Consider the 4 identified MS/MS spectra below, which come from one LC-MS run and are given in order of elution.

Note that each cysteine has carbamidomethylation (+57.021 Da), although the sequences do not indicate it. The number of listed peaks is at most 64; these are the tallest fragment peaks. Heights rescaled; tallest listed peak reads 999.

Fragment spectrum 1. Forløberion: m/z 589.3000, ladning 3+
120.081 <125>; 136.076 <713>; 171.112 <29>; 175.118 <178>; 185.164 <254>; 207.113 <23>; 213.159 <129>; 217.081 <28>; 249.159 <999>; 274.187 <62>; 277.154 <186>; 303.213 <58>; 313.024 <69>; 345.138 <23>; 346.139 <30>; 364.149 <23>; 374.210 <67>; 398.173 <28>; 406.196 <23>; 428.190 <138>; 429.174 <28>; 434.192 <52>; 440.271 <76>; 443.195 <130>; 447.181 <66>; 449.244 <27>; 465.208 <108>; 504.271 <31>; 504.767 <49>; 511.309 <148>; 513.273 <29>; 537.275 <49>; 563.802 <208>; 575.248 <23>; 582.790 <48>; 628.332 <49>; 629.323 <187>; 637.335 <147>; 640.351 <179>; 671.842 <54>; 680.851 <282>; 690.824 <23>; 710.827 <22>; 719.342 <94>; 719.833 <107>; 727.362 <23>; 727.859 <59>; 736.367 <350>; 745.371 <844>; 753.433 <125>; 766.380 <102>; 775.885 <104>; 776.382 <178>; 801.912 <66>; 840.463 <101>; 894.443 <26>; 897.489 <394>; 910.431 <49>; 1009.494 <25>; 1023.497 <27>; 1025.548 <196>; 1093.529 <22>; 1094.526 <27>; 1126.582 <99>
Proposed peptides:
1) YIESFTQGSIEAHKR - secure, 99%
Precursor error: -0.8 ppm
Backbone bonds with an ion: 14 of 14
From protein: Dipeptidyl peptidase 3 (DPP3, Q9NY33)
Measured neutral mass: 1764.878 Da
Identified fragments: 120.081 F immonium, 136.076 Y immonium, 175.118 y1, 217.081 int ES, 249.159 a2, 277.154 b2, 303.213 y2, 346.139 int ESF-H2O, 364.149 int ESF, 406.196 b3, 440.271 y3, 449.244 y8 2+, 504.271 y9-H2O 2+, 504.767 y9-NH3 2+, 511.309 y4, 513.273 y9 2+, 563.802 y10 2+, 628.332 y11-H2O 2+, 637.335 y11 2+, 640.351 y5, 671.842 y12-H2O 2+, 680.851 y12 2+, 736.367 y13-H2O 2+, 745.371 y13 2+, 753.433 y6, 801.912 y14 2+, 840.463 y7, 897.489 y8, 1025.548 y9, 1126.582 y10

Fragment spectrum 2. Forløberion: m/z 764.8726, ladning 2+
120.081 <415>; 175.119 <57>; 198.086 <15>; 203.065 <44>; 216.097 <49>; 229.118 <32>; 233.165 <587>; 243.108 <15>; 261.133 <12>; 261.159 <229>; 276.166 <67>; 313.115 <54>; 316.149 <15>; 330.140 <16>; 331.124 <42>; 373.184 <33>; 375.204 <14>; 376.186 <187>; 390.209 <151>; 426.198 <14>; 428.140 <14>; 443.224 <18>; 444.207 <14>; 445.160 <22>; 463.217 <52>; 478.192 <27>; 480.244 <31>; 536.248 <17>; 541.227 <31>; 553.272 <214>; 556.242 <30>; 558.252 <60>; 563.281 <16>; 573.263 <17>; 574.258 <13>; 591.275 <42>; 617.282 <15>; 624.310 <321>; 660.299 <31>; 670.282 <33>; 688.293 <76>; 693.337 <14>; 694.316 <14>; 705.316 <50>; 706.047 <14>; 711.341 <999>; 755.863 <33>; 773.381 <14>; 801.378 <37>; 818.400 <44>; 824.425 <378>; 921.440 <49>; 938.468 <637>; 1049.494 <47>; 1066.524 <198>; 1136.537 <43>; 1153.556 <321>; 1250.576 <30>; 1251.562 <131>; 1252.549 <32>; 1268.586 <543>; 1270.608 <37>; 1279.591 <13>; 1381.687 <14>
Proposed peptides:
1) FLDSQNLSAYNTR - secure, 99%
Precursor error: -0.7 ppm
Backbone bonds with an ion: 11 of 12
From protein: Dipeptidyl peptidase 3 (DPP3, Q9NY33)
Measured neutral mass: 1527.731 Da
Identified fragments: 120.081 F immonium, 175.119 y1, 198.086 int SQ-H2O, 203.065 int DS, 216.097 int SQ, 229.118 int LD, 233.165 a2, 243.108 int QN, 261.159 b2, 276.166 y2, 313.115 int DSQ-H2O, 316.149 int LDS, 330.140 int SQN, 331.124 int DSQ, 373.184 y3-NH3, 376.186 b3, 390.209 y3, 443.224 int SQNL, 444.207 int LDSQ, 463.217 b4, 536.248 y4-NH3, 553.272 y4, 563.281 a5, 573.263 b5-H2O, 591.275 b5, 624.310 y5, 688.293 b6-NH3, 694.316 y6-NH3, 705.316 b6, 711.341 y6, 755.863 prec-H2O 2+, 801.378 b7-NH3, 818.400 b7, 824.425 y7, 921.440 y8-NH3, 938.468 y8, 1049.494 y9-NH3, 1066.524 y9, 1136.537 y10-NH3, 1153.556 y10, 1250.576 y11-H2O, 1251.562 y11-NH3, 1268.586 y11

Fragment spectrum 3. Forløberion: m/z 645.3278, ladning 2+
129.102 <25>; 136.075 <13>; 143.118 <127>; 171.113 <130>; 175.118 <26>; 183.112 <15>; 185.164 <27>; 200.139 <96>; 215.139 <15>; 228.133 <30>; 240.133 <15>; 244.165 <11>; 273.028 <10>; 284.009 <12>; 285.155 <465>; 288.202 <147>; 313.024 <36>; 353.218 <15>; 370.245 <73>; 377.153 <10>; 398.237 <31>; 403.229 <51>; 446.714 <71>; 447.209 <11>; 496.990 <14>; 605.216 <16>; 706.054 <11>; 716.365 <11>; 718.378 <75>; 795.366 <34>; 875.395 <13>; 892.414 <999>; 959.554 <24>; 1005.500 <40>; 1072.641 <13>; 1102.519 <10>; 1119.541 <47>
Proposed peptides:
1) GINIPNYDDLR - secure, 99%
Precursor error: -0.1 ppm
Backbone bonds with an ion: 7 of 10
From protein: Dipeptidyl peptidase 3 (DPP3, Q9NY33)
Measured neutral mass: 1288.641 Da
Identified fragments: 136.075 Y immonium, 143.118 a2, 171.113 b2, 175.118 y1, 200.139 int IN-CO, 228.133 int IN, 285.155 b3, 288.202 y2, 370.245 a4, 398.237 b4, 403.229 y3, 446.714 y7 2+, 605.216 int PNYDD, 795.366 y6, 875.395 y7-NH3, 892.414 y7, 1005.500 y8, 1102.519 y9-NH3, 1119.541 y9

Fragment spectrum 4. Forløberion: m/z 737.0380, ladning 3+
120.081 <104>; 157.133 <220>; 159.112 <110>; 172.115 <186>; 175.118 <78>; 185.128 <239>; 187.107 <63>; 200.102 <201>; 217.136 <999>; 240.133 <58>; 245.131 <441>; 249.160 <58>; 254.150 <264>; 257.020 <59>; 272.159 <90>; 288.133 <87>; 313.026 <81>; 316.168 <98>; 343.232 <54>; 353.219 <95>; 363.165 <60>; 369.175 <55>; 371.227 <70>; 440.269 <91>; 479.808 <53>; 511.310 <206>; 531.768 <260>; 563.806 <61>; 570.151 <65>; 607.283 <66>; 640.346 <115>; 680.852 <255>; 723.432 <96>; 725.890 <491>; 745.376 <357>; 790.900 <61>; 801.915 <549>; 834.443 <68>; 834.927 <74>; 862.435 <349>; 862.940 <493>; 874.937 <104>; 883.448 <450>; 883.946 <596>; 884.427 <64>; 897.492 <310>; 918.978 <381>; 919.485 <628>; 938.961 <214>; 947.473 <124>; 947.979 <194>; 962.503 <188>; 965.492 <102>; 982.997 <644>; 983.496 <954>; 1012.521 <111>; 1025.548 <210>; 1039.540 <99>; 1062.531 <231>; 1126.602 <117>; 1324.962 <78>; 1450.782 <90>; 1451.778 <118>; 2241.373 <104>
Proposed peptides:
1) MLAQYIESFTQGSIEAHKR - secure, 99%
Precursor error: -3.4 ppm
Backbone bonds with an ion: 14 of 18
From protein: Dipeptidyl peptidase 3 (DPP3, Q9NY33)
Measured neutral mass: 2208.092 Da
Identified fragments: 120.081 F immonium, 157.133 int LA-CO, 175.118 y1, 185.128 int LA, 200.102 int AQ, 217.136 a2, 245.131 b2, 316.168 b3, 363.165 int AQY, 440.269 y3, 511.310 y4, 563.806 y10 2+, 607.283 b5, 640.346 y5, 680.852 y12 2+, 745.376 y13 2+, 801.915 y14 2+, 874.937 y15-NH3 2+, 883.448 y15 2+, 883.946 y15 2+ M+1, 897.492 y8, 938.961 y16-NH3 2+, 947.473 y16 2+, 947.979 y16 2+ M+1, 982.997 y17 2+, 983.496 y17 2+ M+1, 1025.548 y9, 1039.540 y18 2+, 1126.602 y10

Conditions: Biological source: Homo sapiens. The spectra were recorded with HCD fragmentation.